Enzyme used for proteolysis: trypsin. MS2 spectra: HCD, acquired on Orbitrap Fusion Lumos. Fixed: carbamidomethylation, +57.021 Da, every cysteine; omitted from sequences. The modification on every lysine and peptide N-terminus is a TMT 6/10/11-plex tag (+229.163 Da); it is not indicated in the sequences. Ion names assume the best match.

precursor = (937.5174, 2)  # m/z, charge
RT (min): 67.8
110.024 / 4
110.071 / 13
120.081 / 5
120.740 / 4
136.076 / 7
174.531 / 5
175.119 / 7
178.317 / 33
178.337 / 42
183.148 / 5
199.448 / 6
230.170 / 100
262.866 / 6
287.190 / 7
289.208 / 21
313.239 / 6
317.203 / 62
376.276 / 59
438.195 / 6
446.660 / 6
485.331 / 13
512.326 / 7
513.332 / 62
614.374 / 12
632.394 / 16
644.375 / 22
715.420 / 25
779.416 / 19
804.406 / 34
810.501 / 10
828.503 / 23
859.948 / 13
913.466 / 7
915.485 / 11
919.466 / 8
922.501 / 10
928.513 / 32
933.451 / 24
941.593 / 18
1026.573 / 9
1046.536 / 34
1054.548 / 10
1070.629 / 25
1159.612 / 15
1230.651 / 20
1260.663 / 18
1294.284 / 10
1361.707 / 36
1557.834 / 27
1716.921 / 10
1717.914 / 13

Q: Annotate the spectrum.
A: 376.276 y1, 644.375 y3, 804.406 y4, 933.451 y5, 1046.536 y6, 1159.612 y7, 1260.663 y8, 1557.834 y11, 779.416 y11++, 317.203 b1, 614.374 b4, 715.420 b5, 828.503 b6, 941.593 b7, 1070.629 b8, 1230.651 b9, 1361.707 b10, 810.501 b6-H2O, 289.208 a1, 485.331 a3, 928.513 precursor-H2O++, 110.071 H immonium, 230.170 cleaved tag

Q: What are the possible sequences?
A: SPVTTLLECMHK
Chance of being right: 0.99

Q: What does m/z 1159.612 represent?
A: The signal at m/z 1159.612 corresponds to y7, namely the last 7 residues (LLECMHK), charge 1+.